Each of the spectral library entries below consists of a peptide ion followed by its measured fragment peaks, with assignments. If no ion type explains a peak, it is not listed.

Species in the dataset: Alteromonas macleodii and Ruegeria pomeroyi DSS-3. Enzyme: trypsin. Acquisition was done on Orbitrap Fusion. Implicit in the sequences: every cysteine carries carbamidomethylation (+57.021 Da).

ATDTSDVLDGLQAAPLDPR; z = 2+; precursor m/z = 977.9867
155.081 1 b_2-H2O
173.092 2 b_2
175.119 9 y_1
189.087 1 internal-TS
217.082 4 internal-TD
254.161 1 y_2-H2O
255.144 2 y_2-NH3
270.108 2 b_3-H2O
272.171 100 y_2
286.103 2 internal-DTS-H2O
288.117 1 b_3
300.119 1 internal-TDT-H2O
302.133 1 internal-SDV
304.113 2 internal-DTS
318.127 1 internal-TDT
389.167 3 b_4
403.183 1 internal-TSDV
419.140 2 internal-DTSD
458.188 1 b_5-H2O
573.213 3 b_6-H2O
591.223 3 b_6
597.335 15 y_5
668.372 6 y_6
672.277 3 b_7-H2O
690.292 3 b_7
739.408 5 y_7
785.359 1 b_8-H2O
803.371 1 b_8
867.471 4 y_8
980.549 1 y_9
1037.574 6 y_10
1152.600 5 y_11
1265.685 6 y_12
1364.749 1 y_13
1479.786 1 y_14
Confidence in the match: 0.99

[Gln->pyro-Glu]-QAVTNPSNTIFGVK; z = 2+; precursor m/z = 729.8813
155.081 2 a_2
157.097 2 internal-GV
167.081 1 internal-PS-H2O
171.112 2 internal-AV
173.128 4 internal-VT-CO
183.076 4 b_2
183.113 10 internal-VT-H2O
185.092 3 internal-PS
188.103 3 internal-TN-CO
198.087 7 internal-TN-H2O
201.123 9 internal-VT
212.102 2 internal-NP
216.098 22 internal-TN
246.181 3 y_2
254.149 24 a_3
281.124 3 internal-NPS-H2O
282.145 20 b_3
297.155 5 internal-VTN-H2O
299.134 5 internal-NPS
303.202 12 y_3
315.165 4 internal-VTN
318.180 1 internal-IFG
355.197 2 a_4
365.181 37 b_4-H2O
383.192 19 b_4
400.182 10 internal-TNPS
450.271 30 y_4
472.763 1 y_9-H2O++
473.255 2 y_9-NH3++
479.228 5 b_5-H2O
481.768 20 y_9++
497.238 3 b_5
513.265 5 internal-PSNTI
538.786 1 y_10++
563.355 6 y_5
660.332 4 internal-PSNTIF
664.290 2 b_7-NH3
664.401 6 y_6
761.420 1 y_7-NH3
778.445 9 y_7
865.475 13 y_8
878.403 2 b_9-H2O
896.417 1 b_9
944.520 5 y_9-H2O
962.529 100 y_9
1076.571 10 y_10
1177.612 3 y_11
Confidence in the match: 0.99

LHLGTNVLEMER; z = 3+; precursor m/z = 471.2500
158.092 13 y_1-NH3
175.119 74 y_1
223.155 10 a_2
251.150 47 b_2
286.151 4 y_2-H2O
287.134 10 y_2-NH3
304.161 10 y_2
364.234 22 b_3
386.204 6 internal-LGTN
418.175 7 y_3-NH3
421.256 5 b_4
435.202 46 y_3
504.293 8 b_5-H2O
522.302 9 b_5
546.234 19 y_4-H2O
564.245 100 y_4
608.352 7 a_6
618.338 12 b_6-H2O
636.346 53 b_6
677.328 68 y_5
707.418 11 a_7
717.402 4 b_7-H2O
718.393 5 b_7-NH3
735.414 35 b_7
Confidence in the match: 0.99